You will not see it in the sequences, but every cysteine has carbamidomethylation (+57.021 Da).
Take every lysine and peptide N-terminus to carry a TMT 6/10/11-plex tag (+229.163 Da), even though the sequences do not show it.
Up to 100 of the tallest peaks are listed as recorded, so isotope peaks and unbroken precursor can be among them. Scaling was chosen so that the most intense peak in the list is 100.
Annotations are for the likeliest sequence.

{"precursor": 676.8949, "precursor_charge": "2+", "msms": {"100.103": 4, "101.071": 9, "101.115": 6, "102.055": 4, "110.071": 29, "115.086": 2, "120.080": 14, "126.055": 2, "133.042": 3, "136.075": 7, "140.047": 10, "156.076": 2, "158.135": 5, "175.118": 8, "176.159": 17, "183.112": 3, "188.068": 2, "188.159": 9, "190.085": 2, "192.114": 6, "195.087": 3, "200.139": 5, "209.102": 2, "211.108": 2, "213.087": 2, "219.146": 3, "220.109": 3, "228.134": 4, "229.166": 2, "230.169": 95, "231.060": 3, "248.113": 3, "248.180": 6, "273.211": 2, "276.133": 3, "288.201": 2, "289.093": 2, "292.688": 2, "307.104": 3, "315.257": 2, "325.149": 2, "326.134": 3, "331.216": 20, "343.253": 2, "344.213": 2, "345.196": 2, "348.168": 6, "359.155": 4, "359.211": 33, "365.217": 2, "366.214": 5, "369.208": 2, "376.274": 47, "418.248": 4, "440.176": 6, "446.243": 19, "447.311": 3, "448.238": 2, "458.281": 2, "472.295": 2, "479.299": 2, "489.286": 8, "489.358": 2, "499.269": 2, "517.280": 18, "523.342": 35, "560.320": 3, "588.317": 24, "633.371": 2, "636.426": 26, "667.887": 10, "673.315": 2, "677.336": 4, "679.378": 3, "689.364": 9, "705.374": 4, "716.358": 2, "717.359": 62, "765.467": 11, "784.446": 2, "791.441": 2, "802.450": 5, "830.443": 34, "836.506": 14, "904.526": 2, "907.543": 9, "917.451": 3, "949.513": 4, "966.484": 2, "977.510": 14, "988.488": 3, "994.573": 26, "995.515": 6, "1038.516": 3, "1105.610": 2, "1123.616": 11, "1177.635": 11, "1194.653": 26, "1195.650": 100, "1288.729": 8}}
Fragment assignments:
376.274  y(1)
523.342  y(2)
636.426  y(3)
765.467  y(4)
836.506  y(5)
907.543  y(6)
994.573  y(7)
359.211  b(1)
446.243  b(2)
517.280  b(3)
588.317  b(4)
717.359  b(5)
830.443  b(6)
977.510  b(7)
499.269  b(3)-H2O
331.216  a(1)
418.248  a(2)
489.286  a(3)
560.320  a(4)
689.364  a(5)
802.450  a(6)
949.513  a(7)
667.887  precursor-H2O++
359.155  SAAE internal
102.055  imm E
120.080  imm F
230.169  tag ion
Match: ESAAEIFK
Estimated probability: 0.99
Chemical formula: C56[13C]8H103N11[15N]2O18; Cleavages seen: 7 of 7; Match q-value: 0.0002; Protein match: Ku domain-containing protein (NEMVEDRAFT_v1g245417, A7SI21); Location: 350-357; Organism: Nematostella vectensis; Order not shown by the fragments: none

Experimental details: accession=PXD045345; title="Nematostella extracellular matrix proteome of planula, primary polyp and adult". The biological material was derived from Nematostella vectensis. Recorded for this sample: material: decellularized mesoglea (extracellular matrix). Digestion enzyme: trypsin. Analysis was carried out on Q Exactive.